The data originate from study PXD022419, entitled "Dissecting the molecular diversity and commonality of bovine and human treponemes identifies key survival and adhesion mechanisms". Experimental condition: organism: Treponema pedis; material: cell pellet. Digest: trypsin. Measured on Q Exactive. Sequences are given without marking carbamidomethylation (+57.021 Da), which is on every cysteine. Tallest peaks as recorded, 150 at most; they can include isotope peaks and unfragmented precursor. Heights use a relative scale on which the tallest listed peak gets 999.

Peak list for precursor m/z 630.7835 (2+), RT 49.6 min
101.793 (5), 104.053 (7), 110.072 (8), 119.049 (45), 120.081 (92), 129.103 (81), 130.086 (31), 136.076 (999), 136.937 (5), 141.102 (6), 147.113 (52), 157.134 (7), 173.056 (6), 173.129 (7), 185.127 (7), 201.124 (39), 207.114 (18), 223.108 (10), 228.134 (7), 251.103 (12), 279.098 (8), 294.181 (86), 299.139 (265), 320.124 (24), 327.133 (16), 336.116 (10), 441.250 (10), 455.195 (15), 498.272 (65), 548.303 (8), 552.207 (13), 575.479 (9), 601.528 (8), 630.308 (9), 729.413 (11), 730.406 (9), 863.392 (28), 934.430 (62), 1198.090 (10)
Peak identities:
136.076 → imm(Y)
299.139 → a2
120.081 → imm(F)
294.181 → y2
129.103 → y1-H2O
498.272 → y4
934.430 → y8
147.113 → y1
130.086 → y1-NH3
863.392 → y7
320.124 → internal-DGF
327.133 → b2
251.103 → internal-SY
441.250 → y3
223.108 → internal-SY-CO
279.098 → internal-YD
173.056 → internal-DG
Putative peptide: YYASYDGFFK [99%]
Modifications: none; Formula: C63H77N11O17; Protein match: ABC transporter ATP-binding protein/permease (TPE_2805, S5ZRE3); Measured neutral mass: 1259.552 Da